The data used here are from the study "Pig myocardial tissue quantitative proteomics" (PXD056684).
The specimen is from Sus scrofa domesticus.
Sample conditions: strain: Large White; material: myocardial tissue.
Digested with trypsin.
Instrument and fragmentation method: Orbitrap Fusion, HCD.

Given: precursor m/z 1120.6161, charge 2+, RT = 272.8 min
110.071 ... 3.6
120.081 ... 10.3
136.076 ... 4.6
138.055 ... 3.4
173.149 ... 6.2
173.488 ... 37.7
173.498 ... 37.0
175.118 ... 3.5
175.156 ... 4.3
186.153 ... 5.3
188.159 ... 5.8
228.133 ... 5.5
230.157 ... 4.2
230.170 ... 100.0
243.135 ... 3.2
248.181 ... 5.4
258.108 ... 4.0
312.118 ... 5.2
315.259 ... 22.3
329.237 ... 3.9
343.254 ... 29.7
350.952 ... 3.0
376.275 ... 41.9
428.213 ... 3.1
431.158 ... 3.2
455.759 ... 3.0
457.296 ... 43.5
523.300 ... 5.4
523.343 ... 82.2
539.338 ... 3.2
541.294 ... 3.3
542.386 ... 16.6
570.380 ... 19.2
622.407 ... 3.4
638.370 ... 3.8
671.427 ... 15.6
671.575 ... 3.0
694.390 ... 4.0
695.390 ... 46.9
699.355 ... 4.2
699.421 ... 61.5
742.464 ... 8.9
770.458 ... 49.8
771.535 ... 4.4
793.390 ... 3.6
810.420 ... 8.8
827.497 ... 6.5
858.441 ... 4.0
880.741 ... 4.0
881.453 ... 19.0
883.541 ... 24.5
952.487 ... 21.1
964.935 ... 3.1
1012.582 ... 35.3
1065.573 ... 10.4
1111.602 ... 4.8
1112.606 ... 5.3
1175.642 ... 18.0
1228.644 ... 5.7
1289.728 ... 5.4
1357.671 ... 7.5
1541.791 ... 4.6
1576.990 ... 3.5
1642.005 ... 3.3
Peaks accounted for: 376.28: y1 +K[+229.1629] | 523.34: y2 +F | 638.37: y3 +D | 695.39: y4 +G | 810.42: y5 +D | 881.45: y6 +A | 952.49: y7 +A | 1065.57: y8 +L | 1228.64: y9 +Y | 1357.67: y10 +E | 1541.79: y12 +AI | 343.25: b1 +[+229.1629]-L | 457.30: b2 +N | 570.38: b3 +L | 699.42: b4 +E | 770.46: b5 +A | 883.54: b6 +I | 1012.58: b7 +E | 1175.64: b8 +Y | 793.39: y5-NH3 | 315.26: a1 | 542.39: a3 | 671.43: a4 | 742.46: a5 | 1111.60: parent-H2O++ | 228.13: internal NL | 243.14: internal LE | 258.11: internal AAD | 428.21: internal NLEA | 120.08: Imm-F | 136.08: Imm-Y | 230.17: cleaved tag
Assignment: [+229.1629]-LNLEAIEYLAADGDFK[+229.1629]
ID confidence: 99%
Mods: a TMT 6/10/11-plex tag on the N-terminus and a TMT 6/10/11-plex tag on K16 | Formula: C97[13C]8H164N20[15N]2O31 | Theoretical neutral mass: 2239.2142 Da | Error: +1.5 ppm | Backbone bonds with an ion: 15 of 15 | Protein's organism: Sus scrofa | Neutral mass: 2239.218 Da | Order not fixed by the main ion series: none